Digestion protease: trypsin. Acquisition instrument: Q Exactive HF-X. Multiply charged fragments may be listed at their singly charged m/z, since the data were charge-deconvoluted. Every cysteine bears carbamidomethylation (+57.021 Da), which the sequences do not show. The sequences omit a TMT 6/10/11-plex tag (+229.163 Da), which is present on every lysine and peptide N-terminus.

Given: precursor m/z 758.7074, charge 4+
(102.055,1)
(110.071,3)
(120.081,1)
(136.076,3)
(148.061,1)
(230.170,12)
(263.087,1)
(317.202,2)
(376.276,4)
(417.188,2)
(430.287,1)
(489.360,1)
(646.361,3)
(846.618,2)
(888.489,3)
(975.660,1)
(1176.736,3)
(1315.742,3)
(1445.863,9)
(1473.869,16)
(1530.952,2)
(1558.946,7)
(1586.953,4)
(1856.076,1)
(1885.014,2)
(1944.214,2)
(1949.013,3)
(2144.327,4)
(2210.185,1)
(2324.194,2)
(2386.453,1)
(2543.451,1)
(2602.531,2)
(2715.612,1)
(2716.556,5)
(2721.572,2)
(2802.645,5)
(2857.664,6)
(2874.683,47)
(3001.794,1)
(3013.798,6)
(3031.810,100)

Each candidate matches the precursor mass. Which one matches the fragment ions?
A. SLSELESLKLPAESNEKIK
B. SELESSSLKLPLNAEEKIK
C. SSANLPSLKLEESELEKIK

Candidate A. Per candidate, the matched b and y ions number 20 for A, 7 for B and 7 for C.

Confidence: 0.99
Interpreted peaks: 3031.810 = prec, 1473.869 = y9, 230.170 = cleaved tag, 1445.863 = b9, 1558.946 = b10, 2144.327 = y13, 376.276 = y1, 1586.953 = y10, 1176.736 = y6, 646.361 = b4, 888.489 = b6, 846.618 = y3, 1944.214 = y11, 317.202 = b1, 2602.531 = y17, 1530.952 = a10, 2386.453 = y15, 489.360 = y2, 2543.451 = b17, 975.660 = y4, 2715.612 = y18, 430.287 = b2, 1856.076 = b13, 102.055 = imm. E